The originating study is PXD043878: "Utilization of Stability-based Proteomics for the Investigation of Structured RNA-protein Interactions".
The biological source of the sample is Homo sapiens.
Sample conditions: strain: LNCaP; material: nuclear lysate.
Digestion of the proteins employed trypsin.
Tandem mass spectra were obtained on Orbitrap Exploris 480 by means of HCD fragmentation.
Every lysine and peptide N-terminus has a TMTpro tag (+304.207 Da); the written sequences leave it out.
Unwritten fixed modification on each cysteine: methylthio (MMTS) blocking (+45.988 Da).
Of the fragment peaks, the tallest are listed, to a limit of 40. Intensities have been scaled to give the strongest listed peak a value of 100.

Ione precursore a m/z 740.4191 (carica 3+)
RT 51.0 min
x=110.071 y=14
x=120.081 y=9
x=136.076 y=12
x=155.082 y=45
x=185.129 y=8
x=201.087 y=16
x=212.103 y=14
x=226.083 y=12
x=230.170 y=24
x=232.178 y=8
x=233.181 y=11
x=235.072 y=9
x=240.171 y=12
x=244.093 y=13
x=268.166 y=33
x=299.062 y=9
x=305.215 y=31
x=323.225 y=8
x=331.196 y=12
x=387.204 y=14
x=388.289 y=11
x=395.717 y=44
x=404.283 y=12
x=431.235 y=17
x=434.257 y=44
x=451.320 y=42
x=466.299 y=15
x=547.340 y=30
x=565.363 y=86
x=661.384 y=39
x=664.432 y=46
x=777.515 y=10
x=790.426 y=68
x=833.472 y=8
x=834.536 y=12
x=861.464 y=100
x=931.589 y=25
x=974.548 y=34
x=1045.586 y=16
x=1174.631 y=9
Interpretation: EINEALAENPGLVNK
Certainty: almost certain
Modified residues: only the fixed ones; Formula: C85[13C]14H165N21[15N]4O31; Error: -4.5 ppm; Matched intensity: 77%; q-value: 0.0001; Protein match: Glycine cleavage system H protein, mitochondrial (GCSH, P23434); Species: Homo sapiens; Precursor neutral mass: 2218.235 Da
What each peak is:
x=110.071 y=14 ?
x=120.081 y=9 ?
x=136.076 y=12 ?
x=155.082 y=45 PG internal
x=185.129 y=8 AL internal
x=201.087 y=16 EA internal
x=212.103 y=14 NP internal
x=226.083 y=12 NE-18 internal
x=230.170 y=24 ?
x=232.178 y=8 ?
x=233.181 y=11 ?
x=235.072 y=9 ?
x=240.171 y=12 ?
x=244.093 y=13 NE internal
x=268.166 y=33 PGL internal
x=299.062 y=9 ?
x=305.215 y=31 whole tag
x=323.225 y=8 ?
x=331.196 y=12 ?
x=387.204 y=14 ?
x=388.289 y=11 ?
x=395.717 y=44 ?
x=404.283 y=12 ?
x=431.235 y=17 ?
x=434.257 y=44 b1
x=451.320 y=42 y1
x=466.299 y=15 y6^2
x=547.340 y=30 b2
x=565.363 y=86 y2
x=661.384 y=39 b3
x=664.432 y=46 y3
x=777.515 y=10 y4
x=790.426 y=68 b4
x=833.472 y=8 a5
x=834.536 y=12 y5
x=861.464 y=100 b5
x=931.589 y=25 y6
x=974.548 y=34 b6
x=1045.586 y=16 b7
x=1174.631 y=9 b8